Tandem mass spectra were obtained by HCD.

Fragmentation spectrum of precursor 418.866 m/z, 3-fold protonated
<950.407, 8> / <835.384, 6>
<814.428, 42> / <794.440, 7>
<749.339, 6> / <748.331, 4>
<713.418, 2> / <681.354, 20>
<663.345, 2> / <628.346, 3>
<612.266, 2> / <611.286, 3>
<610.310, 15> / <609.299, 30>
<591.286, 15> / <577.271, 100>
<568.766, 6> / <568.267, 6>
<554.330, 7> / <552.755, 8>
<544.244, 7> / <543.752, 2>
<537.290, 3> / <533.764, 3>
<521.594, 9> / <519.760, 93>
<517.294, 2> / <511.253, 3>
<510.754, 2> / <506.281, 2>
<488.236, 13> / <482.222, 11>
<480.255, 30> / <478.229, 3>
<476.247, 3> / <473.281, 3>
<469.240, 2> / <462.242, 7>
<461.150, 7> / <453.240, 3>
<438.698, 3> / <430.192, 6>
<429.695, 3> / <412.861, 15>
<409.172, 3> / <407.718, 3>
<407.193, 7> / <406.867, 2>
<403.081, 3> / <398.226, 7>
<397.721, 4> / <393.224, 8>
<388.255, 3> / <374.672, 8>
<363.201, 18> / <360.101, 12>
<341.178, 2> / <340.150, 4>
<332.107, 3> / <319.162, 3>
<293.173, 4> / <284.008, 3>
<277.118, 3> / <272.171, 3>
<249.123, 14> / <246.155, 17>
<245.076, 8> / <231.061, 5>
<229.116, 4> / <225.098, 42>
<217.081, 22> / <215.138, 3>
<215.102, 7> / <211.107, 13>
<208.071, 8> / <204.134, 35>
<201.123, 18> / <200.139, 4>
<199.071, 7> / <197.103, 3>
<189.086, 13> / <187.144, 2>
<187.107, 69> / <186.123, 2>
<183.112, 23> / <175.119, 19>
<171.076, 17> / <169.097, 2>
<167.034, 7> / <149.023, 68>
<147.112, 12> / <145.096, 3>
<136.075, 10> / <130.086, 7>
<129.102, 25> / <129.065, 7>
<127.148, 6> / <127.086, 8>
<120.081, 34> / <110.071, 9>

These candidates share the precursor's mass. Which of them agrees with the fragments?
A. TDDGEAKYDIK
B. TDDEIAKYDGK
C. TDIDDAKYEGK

B, sequence TDDEIAKYDGK. Matched b and y ions: 6 for A, 14 for B and 5 for C.

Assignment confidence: near certain, 99%
Matched peaks: y1 +K at 147.112, y2 +G at 204.134, y3 +D at 319.162, y4 +Y at 482.222, y6 +AK at 681.354, y6^2+ at 341.178, y7 +I at 794.440, y7^2+ at 397.721, y8^2+ +E at 462.242, y9^2+ +D at 519.760, y10^2+ +D at 577.271, b2 +TD at 217.081, b3 +D at 332.107, b4 +E at 461.150, y1-H2O at 129.102, y1-NH3 at 130.086, y2-H2O at 186.123, y2-NH3 at 187.107, y6-H2O at 663.345, y8-H2O^2+ at 453.240, y9-H2O^2+ at 510.754, y10-H2O^2+ at 568.267, b2-H2O at 199.071, a2 at 189.086, p-H2O^3+ at 412.861, int(AK) at 200.139, int(DD) at 231.061, int(DE) at 245.076, int(DDE) at 360.101, int(AKY) at 363.201, int(KYD) at 407.193, int(AKYD) at 478.229, Y immonium at 136.075, y10-H2O^2+ isotope at 568.766